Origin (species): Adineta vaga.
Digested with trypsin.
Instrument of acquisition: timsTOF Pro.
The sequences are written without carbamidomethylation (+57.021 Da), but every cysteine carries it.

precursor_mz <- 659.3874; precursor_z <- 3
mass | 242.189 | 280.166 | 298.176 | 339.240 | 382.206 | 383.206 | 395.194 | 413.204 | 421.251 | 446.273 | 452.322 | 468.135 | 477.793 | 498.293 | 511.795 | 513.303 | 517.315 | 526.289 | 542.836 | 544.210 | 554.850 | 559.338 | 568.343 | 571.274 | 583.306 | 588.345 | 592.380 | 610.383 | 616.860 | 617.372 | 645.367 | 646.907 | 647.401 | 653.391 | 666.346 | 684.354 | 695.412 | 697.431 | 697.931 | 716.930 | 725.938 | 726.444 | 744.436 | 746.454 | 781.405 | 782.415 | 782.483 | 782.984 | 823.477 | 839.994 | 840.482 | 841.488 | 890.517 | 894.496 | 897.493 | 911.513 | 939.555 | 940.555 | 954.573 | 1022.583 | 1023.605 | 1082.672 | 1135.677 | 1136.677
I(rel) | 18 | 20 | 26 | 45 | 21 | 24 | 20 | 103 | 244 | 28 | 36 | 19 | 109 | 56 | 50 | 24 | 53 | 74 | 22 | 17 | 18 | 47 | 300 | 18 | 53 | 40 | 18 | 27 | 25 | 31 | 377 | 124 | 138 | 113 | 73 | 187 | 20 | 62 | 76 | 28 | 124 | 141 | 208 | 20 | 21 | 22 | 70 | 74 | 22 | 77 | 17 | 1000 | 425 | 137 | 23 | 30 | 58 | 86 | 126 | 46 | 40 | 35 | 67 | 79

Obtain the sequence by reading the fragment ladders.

Taking the precursor at m/z 659.3874 with its charge of 3+, we get a neutral mass of 1975.140 Da.

Take water plus a proton (19.018) as the start and read the y series from the C-terminus:
y 446.273: +427.255 = a stretch of undetermined residues
y 517.315: +71.042 = A
y 588.345: +71.030 = A
y 645.367: +57.022 = G
y 744.436: +99.069 = V
y 841.488: +97.052 = P
y 954.573: +113.085 = L/I
y 1082.672: +128.099 = K
Last y ion to whole peptide (MH+): 893.48 = a stretch of undetermined residues

b ions in order from the N-terminus, measured from a proton (1.007):
b 298.176: +297.169 = a stretch of undetermined residues
b 413.204: +115.028 = D
b 526.289: +113.085 = L/I
b 583.306: +57.017 = G
b 684.354: +101.048 = T
b 781.405: +97.051 = P
b 894.496: +113.091 = L/I
b 1022.583: +128.087 = K
b 1135.677: +113.094 = L/I

Result: (297.169 Da)DLGTPLKLPVGAA(427.255 Da), incomplete where a mass is shown. Each L may be isoleucine.

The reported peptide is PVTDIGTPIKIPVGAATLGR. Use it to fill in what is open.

297.169 Da is PVT, whose residues add up to 297.169.
427.255 Da is TLGR, whose residues add up to 427.254.
Whole peptide: calculated 1975.147 Da, measured 1975.140.

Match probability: 99%
Fragment ions: b3-H2O (280.166), b3 (298.176), internal PIK (339.240), b4-H2O (395.194), b4 (413.204), y9++ (421.251), y4 (446.273), internal PIKI (452.322), y10++ (477.793), a5 (498.293), b10++ (511.795), y5 (517.315), b5 (526.289), b11-H2O++ (559.338), b11++ (568.343), b6 (583.306), y6 (588.345), b12++ (616.860), y7 (645.367), y13++ (646.907), precursor-H2O+++ (653.391), b7-H2O (666.346), b7 (684.354), y14++ (697.431), y14++ M+1 (697.931), y15-H2O++ (716.930), y15++ (725.938), y15++ M+1 (726.444), y8 (744.436), b8 (781.405), y16++ (782.483), y16++ M+1 (782.984), y9-H2O (823.477), y17++ (839.994), y9 (841.488), y18++ (890.517), b9 (894.496), y10 (954.573), b10 (1022.583), y11 (1082.672), b11 (1135.677), b11 M+1 (1136.677)